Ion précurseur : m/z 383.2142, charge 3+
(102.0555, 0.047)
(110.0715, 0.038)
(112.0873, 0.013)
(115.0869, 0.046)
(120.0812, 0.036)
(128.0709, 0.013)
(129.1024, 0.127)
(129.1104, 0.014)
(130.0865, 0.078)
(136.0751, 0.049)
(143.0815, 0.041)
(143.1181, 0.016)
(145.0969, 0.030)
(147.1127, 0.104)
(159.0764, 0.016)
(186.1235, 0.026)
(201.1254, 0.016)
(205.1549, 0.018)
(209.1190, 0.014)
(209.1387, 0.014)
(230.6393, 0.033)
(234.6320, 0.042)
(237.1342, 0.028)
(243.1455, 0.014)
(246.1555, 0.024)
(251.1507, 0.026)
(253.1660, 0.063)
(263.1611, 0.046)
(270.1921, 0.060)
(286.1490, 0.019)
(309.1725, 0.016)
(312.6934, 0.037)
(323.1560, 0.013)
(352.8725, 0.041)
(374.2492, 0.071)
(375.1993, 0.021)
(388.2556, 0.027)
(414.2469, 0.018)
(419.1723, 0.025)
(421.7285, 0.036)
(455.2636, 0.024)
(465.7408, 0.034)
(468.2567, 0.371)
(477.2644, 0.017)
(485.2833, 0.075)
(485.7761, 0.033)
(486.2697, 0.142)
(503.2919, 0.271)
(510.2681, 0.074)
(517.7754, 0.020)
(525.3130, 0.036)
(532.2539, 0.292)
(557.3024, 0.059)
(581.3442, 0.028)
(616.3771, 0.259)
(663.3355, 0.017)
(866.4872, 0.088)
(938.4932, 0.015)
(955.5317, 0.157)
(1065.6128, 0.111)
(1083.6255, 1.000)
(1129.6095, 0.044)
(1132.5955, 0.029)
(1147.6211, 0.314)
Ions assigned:
147.1127 → y1 +K
374.2492 → y3 +RA
503.2919 → y4 +E
616.3771 → y5 +L
517.7754 → y8^2+ +RM[+15.9949]D
270.1921 → b2 +LR
209.1190 → b3^2+ +M[+15.9949]
532.2539 → b4 +D
465.7408 → b7^2+ +LER
129.1024 → y1-H2O
130.0865 → y1-NH3
201.1254 → y2-NH3
485.2833 → y4-H2O
486.2697 → y4-NH3
243.1455 → y4-H2O^2+
485.7761 → y8-CH4SO^2+
253.1660 → b2-NH3
468.2567 → b4-CH4SO
581.3442 → b5-CH4SO
866.4872 → b7-CH4SO
1147.6211 → precursor
419.1723 → int(RM[+15.9949]D)
102.0555 → imm. E
112.0873 → imm. R-NH3
First choice: LRM[+15.9949]DLERAK (50%); alternatively IRM[+15.9949]DLERAK (50%)
Observed mass: 1146.621 Da

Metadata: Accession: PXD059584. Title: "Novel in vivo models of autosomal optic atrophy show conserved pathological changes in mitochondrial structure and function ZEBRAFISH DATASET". Organism: Danio rerio. Experimental condition: material: larval heads. The peptides come from proteins digested with trypsin. Instrument | Q Exactive. These are deconvoluted peaks, so an ion of higher charge, the precursor included, can appear at its 1+ m/z.